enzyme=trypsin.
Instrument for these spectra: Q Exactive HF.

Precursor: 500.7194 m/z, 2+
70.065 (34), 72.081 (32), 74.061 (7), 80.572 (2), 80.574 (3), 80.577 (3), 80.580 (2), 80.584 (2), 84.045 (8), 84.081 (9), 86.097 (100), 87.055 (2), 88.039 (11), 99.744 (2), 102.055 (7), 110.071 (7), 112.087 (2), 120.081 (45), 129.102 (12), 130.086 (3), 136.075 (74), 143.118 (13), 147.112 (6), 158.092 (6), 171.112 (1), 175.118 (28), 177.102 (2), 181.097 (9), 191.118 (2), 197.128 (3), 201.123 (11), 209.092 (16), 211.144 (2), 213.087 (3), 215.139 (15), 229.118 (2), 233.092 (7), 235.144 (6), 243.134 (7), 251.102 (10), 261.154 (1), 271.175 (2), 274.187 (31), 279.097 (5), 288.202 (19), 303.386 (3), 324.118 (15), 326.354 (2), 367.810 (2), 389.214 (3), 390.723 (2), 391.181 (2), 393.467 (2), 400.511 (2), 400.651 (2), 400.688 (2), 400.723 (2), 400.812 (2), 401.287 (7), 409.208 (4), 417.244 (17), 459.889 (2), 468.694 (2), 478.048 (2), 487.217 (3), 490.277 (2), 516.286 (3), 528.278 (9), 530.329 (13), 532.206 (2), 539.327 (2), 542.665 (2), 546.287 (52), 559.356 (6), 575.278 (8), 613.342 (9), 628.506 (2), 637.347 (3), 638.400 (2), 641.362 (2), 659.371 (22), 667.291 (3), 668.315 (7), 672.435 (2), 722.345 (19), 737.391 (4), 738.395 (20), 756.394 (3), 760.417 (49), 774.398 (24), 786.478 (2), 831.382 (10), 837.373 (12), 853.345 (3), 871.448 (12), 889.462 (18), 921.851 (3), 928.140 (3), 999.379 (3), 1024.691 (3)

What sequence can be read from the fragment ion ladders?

With m/z 500.7194 and charge 2+, the precursor has a neutral mass of 999.424 Da.

The y-ion series, read from the C-terminus, with a start of 19.018 (water plus a proton):
y1 175.118: +156.100 = R
y2 274.187: +99.069 = V
y3 389.214: +115.027 = D
y? 575.278: +186.064 = a gap that may be W, or A + D, or E + G (this step gives no order)
y? 722.345: +147.067 = F
y? 837.373: +115.028 = D
Beyond the last y ion, up to the whole peptide (MH+): 163.06 = Y

The steps fix YDF[186.064 Da]DVR, where a mass stands for residues that they leave open.

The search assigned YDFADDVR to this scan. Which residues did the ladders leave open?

The gap of 186.064 is AD, calculated 186.064.
Its calculated mass is 999.430 Da, and the precursor gives 999.424.

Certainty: very high
Fragment annotation:
175.118  y1 +R
274.187  y2 +V
389.214  y3 +D
575.278  y5 +AD
722.345  y6 +F
837.373  y7 +D
279.097  b2 +YD
158.092  y1-NH3
487.217  y4-NH3
251.102  a2
72.081  imm(V)
88.039  imm(D)
112.087  imm(R-NH3)
120.081  imm(F)
136.075  imm(Y)